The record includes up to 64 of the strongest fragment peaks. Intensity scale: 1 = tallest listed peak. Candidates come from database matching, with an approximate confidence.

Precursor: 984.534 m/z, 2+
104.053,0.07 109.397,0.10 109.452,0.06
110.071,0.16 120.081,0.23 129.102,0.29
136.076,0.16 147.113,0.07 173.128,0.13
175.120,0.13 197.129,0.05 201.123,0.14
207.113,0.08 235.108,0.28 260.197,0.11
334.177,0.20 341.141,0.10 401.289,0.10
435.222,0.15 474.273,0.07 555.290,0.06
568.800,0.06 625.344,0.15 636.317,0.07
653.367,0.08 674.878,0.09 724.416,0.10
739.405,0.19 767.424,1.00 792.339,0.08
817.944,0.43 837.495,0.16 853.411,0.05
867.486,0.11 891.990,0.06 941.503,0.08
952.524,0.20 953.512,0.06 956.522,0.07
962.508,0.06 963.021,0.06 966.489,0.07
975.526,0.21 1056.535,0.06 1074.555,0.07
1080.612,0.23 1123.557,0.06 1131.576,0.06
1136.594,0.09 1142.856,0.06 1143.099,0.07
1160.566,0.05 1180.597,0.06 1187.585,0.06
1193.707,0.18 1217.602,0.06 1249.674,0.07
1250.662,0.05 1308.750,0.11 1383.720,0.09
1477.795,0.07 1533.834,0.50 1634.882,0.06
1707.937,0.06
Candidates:
* SFVTPQDIKDLAHDILR, probability 0.99
Modified residues: none | Chemical formula: C88H142N24O27 | Calculated monoisotopic mass: 1967.0476 Da | Matched intensity: 61% | Bond coverage: 12 of 16 | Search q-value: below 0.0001 | From protein: ATPase associated with various cellular activities AAA_3 (Amuc_1781, B2UMP3) | Residues: 281-297 | Organism: Akkermansia muciniphila
Labelled peaks:
767.424  y13(2+)
1533.834  y13
817.944  y14(2+)
235.108  b2
1080.612  y9
120.081  immonium F
975.526  precursor-H2O(2+)
334.177  b3
952.524  y8
1193.707  y10
110.071  immonium H
837.495  y7
435.222  b4
201.123  internal VT
173.128  internal VT-CO
175.120  y1
867.486  y15(2+)
1308.750  y11
724.416  y6
401.289  y3
653.367  y5
207.113  a2
1634.882  y14
1131.576  b10

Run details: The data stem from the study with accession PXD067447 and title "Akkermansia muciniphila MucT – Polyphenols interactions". The sample under study is from Akkermansia muciniphila ATCC BAA-835. Recorded for this sample: strain: MucT (ATCC BAA-835); material: cells; medium: basal medium; treatment: vehicle control; time: 12 h. Digestion was done with trypsin. Instrument used: Orbitrap Exploris 480. Fragmentation used: HCD.